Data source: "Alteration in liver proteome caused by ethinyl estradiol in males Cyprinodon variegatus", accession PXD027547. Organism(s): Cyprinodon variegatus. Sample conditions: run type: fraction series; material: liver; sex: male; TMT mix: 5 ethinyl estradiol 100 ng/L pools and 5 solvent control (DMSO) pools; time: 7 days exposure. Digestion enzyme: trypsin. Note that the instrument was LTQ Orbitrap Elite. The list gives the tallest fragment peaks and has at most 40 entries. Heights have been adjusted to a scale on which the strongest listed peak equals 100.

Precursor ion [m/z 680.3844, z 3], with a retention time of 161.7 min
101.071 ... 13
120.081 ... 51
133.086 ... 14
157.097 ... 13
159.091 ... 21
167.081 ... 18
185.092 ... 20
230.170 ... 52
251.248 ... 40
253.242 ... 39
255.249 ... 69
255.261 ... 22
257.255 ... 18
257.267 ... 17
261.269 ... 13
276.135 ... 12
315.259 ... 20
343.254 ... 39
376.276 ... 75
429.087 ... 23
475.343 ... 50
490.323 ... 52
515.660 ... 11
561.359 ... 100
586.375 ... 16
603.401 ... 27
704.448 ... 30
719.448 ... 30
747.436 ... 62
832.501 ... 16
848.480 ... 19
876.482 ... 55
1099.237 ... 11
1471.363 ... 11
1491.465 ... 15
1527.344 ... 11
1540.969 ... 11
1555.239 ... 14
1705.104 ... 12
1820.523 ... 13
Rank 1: [TMT6plex]-LFAWEPSFQTQVK[TMT6plex] - secure, 99%
PTMs: a TMT 6/10/11-plex tag on the N-terminus and a TMT 6/10/11-plex tag on K13 | Formula: C92[13C]8H149N19[15N]2O24 | Intensity explained: 69% | Cleavages seen: 10 of 12 | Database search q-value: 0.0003 | Neutral mass: 2038.131 Da
Peak labels: 101.07 imm(Q) | 120.08 imm(F) | 157.10 internal PS-CO | 159.09 imm(W) | 167.08 internal PS-H2O | 185.09 internal PS | 230.17 cleaved tag | 276.14 internal FQ | 315.26 a1 | 343.25 b1 | 376.28 y1 | 475.34 y2 | 490.32 b2 | 561.36 b3 | 586.38 y3-NH3 | 603.40 y3 | 704.45 y4 | 719.45 a4 | 747.44 b4 | 832.50 y5 | 848.48 a5 | 876.48 b5